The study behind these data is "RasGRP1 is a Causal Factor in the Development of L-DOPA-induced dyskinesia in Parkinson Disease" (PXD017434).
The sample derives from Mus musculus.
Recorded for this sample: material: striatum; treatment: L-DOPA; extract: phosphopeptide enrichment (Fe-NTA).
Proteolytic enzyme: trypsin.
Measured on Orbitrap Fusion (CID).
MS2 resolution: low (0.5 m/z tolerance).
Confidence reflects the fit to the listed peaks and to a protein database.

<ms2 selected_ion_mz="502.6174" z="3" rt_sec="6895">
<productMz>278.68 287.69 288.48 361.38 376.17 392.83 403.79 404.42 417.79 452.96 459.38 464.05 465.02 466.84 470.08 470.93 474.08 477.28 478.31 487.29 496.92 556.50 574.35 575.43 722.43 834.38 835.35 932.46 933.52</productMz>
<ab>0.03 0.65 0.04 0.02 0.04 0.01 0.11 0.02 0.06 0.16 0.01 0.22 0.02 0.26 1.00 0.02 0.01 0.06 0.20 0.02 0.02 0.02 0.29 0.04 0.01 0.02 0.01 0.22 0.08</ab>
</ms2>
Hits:
#1 [TMT6plex]-DLPS[Phospho]PLPTK[TMT6plex]: 0.99
Mods: a TMT 6/10/11-plex tag on the N-terminus, phosphorylation on S4 and a TMT 6/10/11-plex tag on K9
Elemental formula: C60[13C]8H115N12[15N]2O21P
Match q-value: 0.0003
From protein: Cold shock domain-containing protein C2 (Csdc2, Q91YQ3)
Protein's organism: Mus musculus
Residues the ladder does not order: D1-L6
Annotated peaks: y1 376.17, y2 477.28, y3 574.35, y3²⁺ 287.69, b6 932.46, b6²⁺ 466.84, b5-H3PO4²⁺ 361.38, b6-H3PO4 834.38, b6-H3PO4²⁺ 417.79, p-H3PO4³⁺ 470.08, y3 13C 575.43, b6-H3PO4 13C 835.35, b6 13C 933.52